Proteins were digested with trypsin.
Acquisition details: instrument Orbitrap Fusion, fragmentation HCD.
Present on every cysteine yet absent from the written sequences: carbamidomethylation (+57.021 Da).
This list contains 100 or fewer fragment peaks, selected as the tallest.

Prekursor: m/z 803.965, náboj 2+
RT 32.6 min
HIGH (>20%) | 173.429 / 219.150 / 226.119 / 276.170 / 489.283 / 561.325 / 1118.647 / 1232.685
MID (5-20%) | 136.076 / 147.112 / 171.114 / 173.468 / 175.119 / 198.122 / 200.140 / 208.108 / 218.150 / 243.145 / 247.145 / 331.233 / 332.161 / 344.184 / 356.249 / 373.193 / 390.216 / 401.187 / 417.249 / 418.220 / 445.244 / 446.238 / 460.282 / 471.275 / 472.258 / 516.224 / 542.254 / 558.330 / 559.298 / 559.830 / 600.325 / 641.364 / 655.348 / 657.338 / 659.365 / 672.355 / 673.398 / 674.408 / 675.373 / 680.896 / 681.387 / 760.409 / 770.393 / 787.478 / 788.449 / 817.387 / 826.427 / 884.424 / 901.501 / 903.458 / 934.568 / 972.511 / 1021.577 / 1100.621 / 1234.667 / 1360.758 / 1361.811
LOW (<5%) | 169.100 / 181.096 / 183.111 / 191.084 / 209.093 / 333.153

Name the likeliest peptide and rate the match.
- VFKNPSFLITELAK, probability 99%

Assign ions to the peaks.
{"y10": 1118.647, "b4": 489.283, "a2": 219.150, "y11": 1232.685, "FK internal": 276.170, "y5": 561.325, "PSFL internal": 445.244, "y2": 218.150, "y1": 147.112, "y6": 674.408, "KN internal": 243.145, "PSFLI internal": 558.330, "PSF internal": 332.161, "b4-17": 472.258, "y9": 1021.577, "FKN internal": 390.216, "y7": 787.478, "y12^2": 680.896, "b2": 247.145, "y3": 331.233, "y8": 934.568, "y2-18": 200.140, "b4-18": 471.275, "ITE internal": 344.184, "y12": 1360.758, "y10-18": 1100.621, "y4": 460.282, "y10^2": 559.830, "b6-18": 655.348}

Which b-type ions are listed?
b2 and b4.

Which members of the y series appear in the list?
y1, y2, y3, y4, y5, y6, y7, y8, y9, y10, y11 and y12.

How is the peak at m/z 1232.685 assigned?
The peak at m/z 1232.685 is the ion y11, which here means the last 11 residues (NPSFLITELAK), charge 1+.